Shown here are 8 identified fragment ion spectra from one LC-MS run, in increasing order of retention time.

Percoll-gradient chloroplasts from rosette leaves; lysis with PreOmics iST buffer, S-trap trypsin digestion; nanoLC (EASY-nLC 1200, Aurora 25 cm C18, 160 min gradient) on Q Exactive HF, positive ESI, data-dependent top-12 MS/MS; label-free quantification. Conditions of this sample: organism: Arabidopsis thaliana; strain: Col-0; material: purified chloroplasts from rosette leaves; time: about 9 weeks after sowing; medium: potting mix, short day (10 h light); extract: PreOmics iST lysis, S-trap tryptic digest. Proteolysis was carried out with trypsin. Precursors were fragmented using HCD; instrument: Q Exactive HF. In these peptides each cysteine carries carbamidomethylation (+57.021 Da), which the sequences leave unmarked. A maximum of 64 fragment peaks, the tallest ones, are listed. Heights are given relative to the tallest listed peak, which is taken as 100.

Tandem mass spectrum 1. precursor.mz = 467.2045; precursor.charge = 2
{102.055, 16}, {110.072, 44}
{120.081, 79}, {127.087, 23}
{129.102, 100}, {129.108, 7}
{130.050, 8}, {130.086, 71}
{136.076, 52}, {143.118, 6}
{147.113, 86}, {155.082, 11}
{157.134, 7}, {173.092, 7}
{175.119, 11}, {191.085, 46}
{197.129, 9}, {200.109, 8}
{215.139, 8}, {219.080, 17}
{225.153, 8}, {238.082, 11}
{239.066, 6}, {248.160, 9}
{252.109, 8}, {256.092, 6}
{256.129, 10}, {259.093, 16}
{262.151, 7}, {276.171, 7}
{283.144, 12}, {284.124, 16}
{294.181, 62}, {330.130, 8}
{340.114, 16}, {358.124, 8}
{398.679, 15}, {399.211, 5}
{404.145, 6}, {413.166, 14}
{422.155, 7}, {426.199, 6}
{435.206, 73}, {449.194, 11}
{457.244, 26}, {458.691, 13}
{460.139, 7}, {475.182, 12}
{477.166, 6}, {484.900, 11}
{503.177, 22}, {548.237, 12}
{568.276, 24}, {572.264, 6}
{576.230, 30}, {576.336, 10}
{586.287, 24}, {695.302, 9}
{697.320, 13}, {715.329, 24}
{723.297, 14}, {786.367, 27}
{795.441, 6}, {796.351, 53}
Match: M(ox)AEEYFK
Confidence: confident
Calculated mass: 932.3950 Da; Intensity explained: 68%; Backbone bonds with an ion: 6 of 6; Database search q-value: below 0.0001; Precursor neutral mass: 932.394 Da
Assigned peaks: imm. E 102.055, imm. F 120.081, y1-H2O+ 129.102, y1-NH3+ 130.086, imm. Y 136.076, y1+ 147.113, b2-CH4SO+ 155.082, a2+ 191.085, b2+ 219.080, int(EE) 259.093, y2-H2O+ 276.171, b3-CH4SO+ 284.124, y2+ 294.181, int(AEE) 330.130, int(EEY-H2O) 404.145, b4-CH4SO+ 413.166, int(EEY) 422.155, parent-CH4SO++ 435.206, y3+ 457.244, parent-NH3++ 458.691, b4+ 477.166, y4-H2O+ 568.276, b5-CH4SO+ 576.230, y4+ 586.287, y5-H2O+ 697.320, y5+ 715.329, b6-CH4SO+ 723.297, y6+ 786.367

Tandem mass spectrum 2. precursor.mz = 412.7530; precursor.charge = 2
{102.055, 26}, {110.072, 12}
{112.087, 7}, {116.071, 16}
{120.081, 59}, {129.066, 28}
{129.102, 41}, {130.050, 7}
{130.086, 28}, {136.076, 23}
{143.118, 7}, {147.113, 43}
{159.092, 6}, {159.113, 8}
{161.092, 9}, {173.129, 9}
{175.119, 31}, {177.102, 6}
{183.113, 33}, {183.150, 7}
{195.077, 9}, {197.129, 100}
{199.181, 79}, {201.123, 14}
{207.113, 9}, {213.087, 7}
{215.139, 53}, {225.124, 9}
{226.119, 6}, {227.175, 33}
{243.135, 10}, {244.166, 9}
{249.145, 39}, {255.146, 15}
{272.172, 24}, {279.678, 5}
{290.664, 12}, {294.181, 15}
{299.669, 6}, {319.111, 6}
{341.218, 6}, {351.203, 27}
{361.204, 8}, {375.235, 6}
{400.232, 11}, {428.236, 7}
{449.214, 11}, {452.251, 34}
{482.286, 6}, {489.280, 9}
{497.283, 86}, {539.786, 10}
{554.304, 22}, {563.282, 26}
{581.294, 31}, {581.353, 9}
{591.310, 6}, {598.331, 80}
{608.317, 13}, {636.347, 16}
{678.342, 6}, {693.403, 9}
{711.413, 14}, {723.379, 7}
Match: LLTPQPR
Confidence: confident
Calculated mass: 823.4916 Da; Intensity explained: 34%; Backbone bonds with an ion: 6 of 6; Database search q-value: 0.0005; Precursor neutral mass: 823.491 Da
Assigned peaks: imm. R-NH3 112.087, y1+ 175.119, a2+ 199.181, b2+ 227.175, y4++ 249.145, y2-NH3+ 255.146, y2+ 272.172, y5-H2O++ 290.664, y5++ 299.669, y3+ 400.232, y4+ 497.283, y5+ 598.331, y6-H2O+ 693.403, y6+ 711.413
Further peaks fit a co-eluting peptide: TSFNSIR/2 at m/z 412.72, with y3+ 375.235, y4+ 489.280, y5+ 636.347, y6+ 723.379

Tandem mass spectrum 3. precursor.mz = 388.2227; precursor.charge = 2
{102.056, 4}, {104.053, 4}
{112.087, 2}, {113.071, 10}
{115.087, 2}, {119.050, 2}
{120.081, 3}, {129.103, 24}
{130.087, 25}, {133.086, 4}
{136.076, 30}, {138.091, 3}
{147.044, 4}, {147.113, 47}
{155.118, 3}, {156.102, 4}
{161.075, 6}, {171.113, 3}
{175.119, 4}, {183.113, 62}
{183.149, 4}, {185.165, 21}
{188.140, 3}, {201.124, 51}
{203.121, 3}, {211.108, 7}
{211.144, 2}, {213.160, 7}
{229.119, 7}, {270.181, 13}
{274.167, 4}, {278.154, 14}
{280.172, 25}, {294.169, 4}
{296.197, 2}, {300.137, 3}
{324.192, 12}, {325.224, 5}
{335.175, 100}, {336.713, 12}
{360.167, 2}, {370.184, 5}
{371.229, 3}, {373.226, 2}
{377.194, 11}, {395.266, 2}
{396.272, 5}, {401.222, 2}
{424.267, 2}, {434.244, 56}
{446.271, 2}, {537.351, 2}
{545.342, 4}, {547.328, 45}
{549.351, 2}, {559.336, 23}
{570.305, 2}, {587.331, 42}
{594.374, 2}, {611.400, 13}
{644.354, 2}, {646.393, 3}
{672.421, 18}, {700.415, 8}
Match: EVLVGMK
Confidence: confident
Calculated mass: 774.4310 Da; Intensity explained: 55%; Backbone bonds with an ion: 6 of 6; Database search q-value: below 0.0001; Precursor neutral mass: 774.431 Da
Assigned peaks: a1+ 102.056, imm. M 104.053, y1-H2O+ 129.103, y1-NH3+ 130.087, y1+ 147.113, int(VL-CO) 185.165, a2+ 201.124, b2-H2O+ 211.108, int(VL) 213.160, b2+ 229.119, int(LVG) 270.181, y5++ 274.167, y2+ 278.154, b3-H2O+ 324.192, y3+ 335.175, int(LVGM) 401.222, y4+ 434.244, y5+ 547.328, y6+ 646.393

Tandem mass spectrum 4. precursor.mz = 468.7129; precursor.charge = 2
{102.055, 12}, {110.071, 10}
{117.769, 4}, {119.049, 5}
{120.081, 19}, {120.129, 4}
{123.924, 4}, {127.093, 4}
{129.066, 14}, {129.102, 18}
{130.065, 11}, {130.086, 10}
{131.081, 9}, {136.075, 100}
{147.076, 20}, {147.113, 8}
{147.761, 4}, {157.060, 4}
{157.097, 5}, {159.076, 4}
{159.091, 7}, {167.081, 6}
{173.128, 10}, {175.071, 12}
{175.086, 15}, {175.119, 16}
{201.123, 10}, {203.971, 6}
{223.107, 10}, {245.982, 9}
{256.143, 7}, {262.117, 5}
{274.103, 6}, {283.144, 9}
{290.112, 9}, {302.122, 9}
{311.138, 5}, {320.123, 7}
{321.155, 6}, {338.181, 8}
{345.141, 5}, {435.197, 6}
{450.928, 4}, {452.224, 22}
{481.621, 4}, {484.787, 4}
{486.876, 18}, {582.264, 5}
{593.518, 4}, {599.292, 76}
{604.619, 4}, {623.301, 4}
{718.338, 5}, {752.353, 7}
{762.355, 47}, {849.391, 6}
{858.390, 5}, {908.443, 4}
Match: SSYFNYR
Confidence: confident
Calculated mass: 935.4137 Da; Intensity explained: 56%; Backbone bonds with an ion: 6 of 6; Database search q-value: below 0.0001; Precursor neutral mass: 935.411 Da
Assigned peaks: imm. F 120.081, imm. Y 136.075, a2+ 147.076, b2-H2O+ 157.060, b2+ 175.071, y1+ 175.119, int(FN) 262.117, int(YF-CO) 283.144, int(YF) 311.138, b3-H2O+ 320.123, y2-NH3+ 321.155, y2+ 338.181, y3-NH3+ 435.197, y3+ 452.224, y4-NH3+ 582.264, y4+ 599.292, y5+ 762.355, y6+ 849.391

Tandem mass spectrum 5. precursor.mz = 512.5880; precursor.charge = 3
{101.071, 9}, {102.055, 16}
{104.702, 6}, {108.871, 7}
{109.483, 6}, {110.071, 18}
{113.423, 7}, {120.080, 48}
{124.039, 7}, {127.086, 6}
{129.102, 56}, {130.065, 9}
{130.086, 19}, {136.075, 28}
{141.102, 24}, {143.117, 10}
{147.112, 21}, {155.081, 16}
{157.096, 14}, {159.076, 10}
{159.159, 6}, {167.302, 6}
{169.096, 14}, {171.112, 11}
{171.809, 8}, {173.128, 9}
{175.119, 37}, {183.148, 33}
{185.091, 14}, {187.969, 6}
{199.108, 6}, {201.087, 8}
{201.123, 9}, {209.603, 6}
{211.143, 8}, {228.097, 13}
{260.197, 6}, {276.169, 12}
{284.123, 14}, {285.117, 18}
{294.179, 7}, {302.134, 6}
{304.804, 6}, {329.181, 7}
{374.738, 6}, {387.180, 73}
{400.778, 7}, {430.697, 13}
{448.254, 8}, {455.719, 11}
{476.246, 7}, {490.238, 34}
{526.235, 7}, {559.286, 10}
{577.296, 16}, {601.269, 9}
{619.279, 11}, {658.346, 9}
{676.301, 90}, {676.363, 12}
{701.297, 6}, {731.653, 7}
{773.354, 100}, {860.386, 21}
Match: FKAETVSPGEWER
Confidence: confident
Calculated mass: 1534.7416 Da; Intensity explained: 58%; Backbone bonds with an ion: 9 of 12; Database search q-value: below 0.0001; Precursor neutral mass: 1534.742 Da
Assigned peaks: imm. E 102.055, imm. F 120.080, int(PG-CO) 127.086, int(PG) 155.081, int(SP-CO) 157.096, int(TV-CO) 173.128, y1+ 175.119, int(SP) 185.091, int(AE) 201.087, int(TV) 201.123, b2+ 276.169, int(PGE) 284.123, int(AET) 302.134, int(KAE) 329.181, y6++ 387.180, y7++ 430.697, a4+ 448.254, b4+ 476.246, y3+ 490.238, b5-H2O+ 559.286, b5+ 577.296, y4-H2O+ 601.269, y4+ 619.279, y5+ 676.301, b6+ 676.363, y6+ 773.354, y7+ 860.386

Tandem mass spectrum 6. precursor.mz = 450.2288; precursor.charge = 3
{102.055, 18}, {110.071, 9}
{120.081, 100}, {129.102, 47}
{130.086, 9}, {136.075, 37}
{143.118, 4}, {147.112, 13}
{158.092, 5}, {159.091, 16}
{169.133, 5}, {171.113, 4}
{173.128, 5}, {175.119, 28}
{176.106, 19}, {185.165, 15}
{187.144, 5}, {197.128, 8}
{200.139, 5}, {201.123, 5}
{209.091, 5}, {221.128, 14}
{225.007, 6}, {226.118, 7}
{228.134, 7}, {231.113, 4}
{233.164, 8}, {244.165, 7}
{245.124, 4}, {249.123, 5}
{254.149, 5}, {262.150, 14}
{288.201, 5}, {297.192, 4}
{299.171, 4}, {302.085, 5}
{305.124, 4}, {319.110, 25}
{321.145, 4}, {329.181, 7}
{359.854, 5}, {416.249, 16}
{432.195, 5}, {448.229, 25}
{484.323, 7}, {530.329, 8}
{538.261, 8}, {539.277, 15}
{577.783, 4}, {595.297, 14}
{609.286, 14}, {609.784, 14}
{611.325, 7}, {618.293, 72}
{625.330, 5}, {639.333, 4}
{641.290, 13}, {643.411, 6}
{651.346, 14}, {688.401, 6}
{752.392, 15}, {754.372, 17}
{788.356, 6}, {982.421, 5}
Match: LPREEEFWSR
Confidence: fairly confident
Calculated mass: 1347.6571 Da; Intensity explained: 46%; Backbone bonds with an ion: 7 of 9; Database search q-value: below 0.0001; Precursor neutral mass: 1347.665 Da
Assigned peaks: imm. E 102.055, imm. F 120.081, y1-NH3+ 158.092, imm. W 159.091, y1+ 175.119, y2-NH3+ 245.124, y2+ 262.150, y3+ 448.229, y4+ 595.297, y9-H2O++ 609.286, y9-NH3++ 609.784, y9++ 618.293, b5+ 625.330, int(PREEE) 641.290, b6+ 754.372, int(PREEEF) 788.356, y7+ 982.421

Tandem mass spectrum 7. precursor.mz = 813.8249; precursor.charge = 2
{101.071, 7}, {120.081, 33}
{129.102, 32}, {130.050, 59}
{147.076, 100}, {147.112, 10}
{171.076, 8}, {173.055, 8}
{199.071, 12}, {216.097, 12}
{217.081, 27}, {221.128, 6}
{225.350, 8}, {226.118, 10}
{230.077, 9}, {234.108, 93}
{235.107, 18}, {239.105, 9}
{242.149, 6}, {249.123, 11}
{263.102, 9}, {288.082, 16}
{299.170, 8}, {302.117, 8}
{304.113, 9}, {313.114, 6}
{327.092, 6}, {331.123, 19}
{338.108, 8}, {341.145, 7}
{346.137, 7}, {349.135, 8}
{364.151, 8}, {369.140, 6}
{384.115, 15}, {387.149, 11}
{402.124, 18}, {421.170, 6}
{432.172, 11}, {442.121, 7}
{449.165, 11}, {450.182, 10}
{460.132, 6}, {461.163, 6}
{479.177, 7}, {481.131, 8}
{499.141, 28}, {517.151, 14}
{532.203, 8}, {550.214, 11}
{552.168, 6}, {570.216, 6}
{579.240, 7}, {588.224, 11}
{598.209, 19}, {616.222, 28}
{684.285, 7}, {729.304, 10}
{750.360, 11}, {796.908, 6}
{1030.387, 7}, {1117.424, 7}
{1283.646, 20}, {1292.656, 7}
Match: GGDGDDVIDADFTDSQ
Confidence: confident
Calculated mass: 1625.6329 Da; Intensity explained: 71%; Backbone bonds with an ion: 10 of 15; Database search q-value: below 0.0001; Precursor neutral mass: 1625.635 Da
Assigned peaks: imm. Q 101.071, imm. F 120.081, y1-NH3+ 130.050, y1+ 147.076, int(GD) 173.055, y2-H2O+ 216.097, y2-NH3+ 217.081, int(FT-CO) 221.128, b3+ 230.077, y2+ 234.108, int(DF-CO) 235.107, int(FT) 249.123, int(DF) 263.102, int(DGD) 288.082, int(TDS) 304.113, y3-H2O+ 331.123, int(DFT-H2O) 346.137, y3+ 349.135, int(DFT) 364.151, b5-H2O+ 384.115, int(GDDV) 387.149, b5+ 402.124, y4-H2O+ 432.172, int(DADF) 449.165, y4+ 450.182, int(DFTD) 479.177, b6-H2O+ 499.141, b6+ 517.151, y5-H2O+ 579.240, a7+ 588.224, b7-H2O+ 598.209, b7+ 616.222, b8+ 729.304, b11+ 1030.387

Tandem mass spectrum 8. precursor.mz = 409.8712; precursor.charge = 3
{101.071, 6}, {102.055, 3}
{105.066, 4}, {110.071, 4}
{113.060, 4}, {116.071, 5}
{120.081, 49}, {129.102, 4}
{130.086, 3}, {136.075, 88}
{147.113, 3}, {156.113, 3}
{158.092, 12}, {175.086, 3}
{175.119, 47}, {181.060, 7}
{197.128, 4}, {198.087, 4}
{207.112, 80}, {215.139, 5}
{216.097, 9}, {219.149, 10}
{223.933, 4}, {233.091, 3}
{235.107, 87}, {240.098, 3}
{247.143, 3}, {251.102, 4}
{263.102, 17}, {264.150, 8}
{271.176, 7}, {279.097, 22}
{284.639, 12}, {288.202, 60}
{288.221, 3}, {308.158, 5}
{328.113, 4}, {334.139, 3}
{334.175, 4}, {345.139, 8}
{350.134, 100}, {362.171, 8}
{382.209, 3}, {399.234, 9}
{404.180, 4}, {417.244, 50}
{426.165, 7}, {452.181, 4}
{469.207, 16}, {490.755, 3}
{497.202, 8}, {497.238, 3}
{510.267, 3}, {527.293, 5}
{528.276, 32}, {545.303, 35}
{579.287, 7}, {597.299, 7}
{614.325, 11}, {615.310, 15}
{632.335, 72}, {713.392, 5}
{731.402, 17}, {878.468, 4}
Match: AYDFVSQEIR
Confidence: confident
Calculated mass: 1226.5932 Da; Intensity explained: 89%; Backbone bonds with an ion: 8 of 9; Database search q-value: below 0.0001; Precursor neutral mass: 1226.592 Da
Assigned peaks: imm. Q 101.071, imm. E 102.055, imm. F 120.081, imm. Y 136.075, y1-NH3+ 158.092, y1+ 175.119, int(SQ-H2O) 198.087, a2+ 207.112, int(SQ) 216.097, int(FV-CO) 219.149, b2+ 235.107, int(FV) 247.143, int(YD-CO) 251.102, int(DF) 263.102, y4-H2O++ 264.150, y2-NH3+ 271.176, int(YD) 279.097, y2+ 288.202, y5-NH3++ 308.158, int(FVS) 334.175, int(SQE) 345.139, b3+ 350.134, int(DFV) 362.171, y3-H2O+ 399.234, y3+ 417.244, int(YDF) 426.165, a4+ 469.207, b4+ 497.202, y4-H2O+ 527.293, y4-NH3+ 528.276, y4+ 545.303, y5-H2O+ 614.325, y5-NH3+ 615.310, y5+ 632.335, y6-H2O+ 713.392, y6+ 731.402, y7+ 878.468